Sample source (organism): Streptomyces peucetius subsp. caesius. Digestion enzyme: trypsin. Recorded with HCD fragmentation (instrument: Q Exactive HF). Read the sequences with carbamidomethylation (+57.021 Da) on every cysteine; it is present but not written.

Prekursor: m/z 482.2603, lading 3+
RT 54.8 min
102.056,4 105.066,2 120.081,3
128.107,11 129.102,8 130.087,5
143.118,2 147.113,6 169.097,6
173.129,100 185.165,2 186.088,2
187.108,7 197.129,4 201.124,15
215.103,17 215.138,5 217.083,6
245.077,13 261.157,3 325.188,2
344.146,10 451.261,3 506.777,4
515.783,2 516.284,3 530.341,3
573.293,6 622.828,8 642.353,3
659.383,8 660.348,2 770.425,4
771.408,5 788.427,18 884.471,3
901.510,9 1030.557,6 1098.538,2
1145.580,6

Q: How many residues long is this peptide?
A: The peptide has 12 residues.

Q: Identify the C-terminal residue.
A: Lysine, i.e. K.

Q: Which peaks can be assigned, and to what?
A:
- 147.11: y1 +K
- 261.16: y2 +N
- 530.34: y4 +RL
- 659.38: y5 +E
- 788.43: y6 +E
- 901.51: y7 +I
- 451.26: y7^2+
- 1030.56: y8 +E
- 515.78: y8^2+
- 1145.58: y9 +D
- 573.29: y9^2+
- 622.83: y10^2+ +V
- 201.12: b2 +SI
- 129.10: y1-H2O
- 130.09: y1-NH3
- 642.35: y5-NH3
- 506.78: y8-H2O^2+
- 173.13: a2
- 187.11: internal VD-CO
- 215.10: internal VD
- 217.08: internal DE-CO
- 245.08: internal DE
- 344.15: internal VDE
- 102.06: immonium E

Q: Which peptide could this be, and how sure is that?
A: SIVDEIEERLNK (99%)

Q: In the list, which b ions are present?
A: b2.

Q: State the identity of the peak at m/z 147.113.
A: m/z 147.113, ion y1, the last residue (K), charge 1+.

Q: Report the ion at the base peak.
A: Peak m/z 173.129 -> a2: the first 2 residues (SI), charge 1+, minus CO.

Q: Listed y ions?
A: y1, y2, y4, y5, y6, y7, y8, y9 and y10.